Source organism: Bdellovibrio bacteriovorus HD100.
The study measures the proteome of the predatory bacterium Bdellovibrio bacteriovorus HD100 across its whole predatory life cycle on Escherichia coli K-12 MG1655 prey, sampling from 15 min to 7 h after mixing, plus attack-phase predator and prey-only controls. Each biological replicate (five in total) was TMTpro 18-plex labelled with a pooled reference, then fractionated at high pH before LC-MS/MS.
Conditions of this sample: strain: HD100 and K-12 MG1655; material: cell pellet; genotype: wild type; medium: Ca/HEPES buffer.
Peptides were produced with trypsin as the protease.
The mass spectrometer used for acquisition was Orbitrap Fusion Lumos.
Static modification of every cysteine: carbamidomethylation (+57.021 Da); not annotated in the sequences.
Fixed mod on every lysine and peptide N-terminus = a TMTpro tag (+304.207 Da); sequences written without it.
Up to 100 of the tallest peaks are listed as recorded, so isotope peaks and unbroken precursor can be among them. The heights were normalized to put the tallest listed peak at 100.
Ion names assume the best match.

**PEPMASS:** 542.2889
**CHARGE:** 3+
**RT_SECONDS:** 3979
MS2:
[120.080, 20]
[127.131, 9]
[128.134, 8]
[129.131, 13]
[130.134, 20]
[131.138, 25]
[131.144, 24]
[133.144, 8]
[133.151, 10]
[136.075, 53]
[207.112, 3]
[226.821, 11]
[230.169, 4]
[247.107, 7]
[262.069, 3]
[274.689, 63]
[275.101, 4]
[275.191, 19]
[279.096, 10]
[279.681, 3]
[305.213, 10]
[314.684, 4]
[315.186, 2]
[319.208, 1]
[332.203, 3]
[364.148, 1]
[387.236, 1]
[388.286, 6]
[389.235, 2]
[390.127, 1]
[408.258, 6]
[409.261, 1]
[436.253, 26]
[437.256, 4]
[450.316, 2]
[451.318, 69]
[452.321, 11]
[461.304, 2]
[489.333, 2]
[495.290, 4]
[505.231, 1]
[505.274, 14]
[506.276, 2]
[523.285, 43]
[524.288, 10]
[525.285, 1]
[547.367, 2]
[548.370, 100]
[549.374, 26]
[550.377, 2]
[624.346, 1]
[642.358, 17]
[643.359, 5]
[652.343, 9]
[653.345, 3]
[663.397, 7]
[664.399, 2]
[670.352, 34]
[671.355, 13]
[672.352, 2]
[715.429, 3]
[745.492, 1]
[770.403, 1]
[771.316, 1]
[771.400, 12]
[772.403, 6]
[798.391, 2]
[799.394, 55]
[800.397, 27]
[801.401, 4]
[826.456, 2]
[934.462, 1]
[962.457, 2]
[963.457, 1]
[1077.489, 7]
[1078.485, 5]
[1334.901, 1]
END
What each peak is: 548.370 y(2) | 451.318 y(1) | 274.689 y(2)^2 | 799.394 b(4) | 136.075 imm(Y) | 523.285 b(2) | 670.352 b(3) | 800.397 b(4) M+1 | 549.374 y(2) M+1 | 436.253 b(1) | 131.138 reporter | 131.144 reporter | 130.134 reporter | 120.080 imm(F) | 275.191 y(2)^2 M+1 | 642.358 a(3) | 505.274 b(2)-18 | 671.355 b(3) M+1 | 129.131 reporter | 771.400 a(4) | 452.321 y(1) M+1 | 279.096 internal-YD | 524.288 b(2) M+1 | 305.213 whole tag | 133.151 reporter | 652.343 b(3)-18 | 127.131 reporter | 128.134 reporter | 133.144 reporter | 1077.489 b(6) | 663.397 y(3) | 408.258 a(1) | 772.403 a(4) M+1 | 643.359 a(3) M+1 | 1078.485 b(6) M+1 | 801.401 b(4) M+2 | 495.290 a(2) | 437.256 b(1) M+1 | 332.203 y(3)^2 | 653.345 b(3)-18 M+1 | 506.276 b(2)-18 M+1 | 664.399 y(3) M+1 | 550.377 y(2) M+2 | 826.456 y(4) | 962.457 b(5) | 963.457 b(5) M+1 | 934.462 a(5) | 364.148 internal-SFE | 409.261 a(1) M+1
Best candidate: MSFEYDPK (very strong)
Modified residues: only the fixed ones | Mass error: -0.9 ppm | Explained intensity: 92% | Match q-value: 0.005 | Protein match: Similar to cell wall-associated protein wapA (Bd0109, Q6MRH5) | Protein positions: 410-417 | Protein's organism: Bdellovibrio bacteriovorus | Order taken from the database: none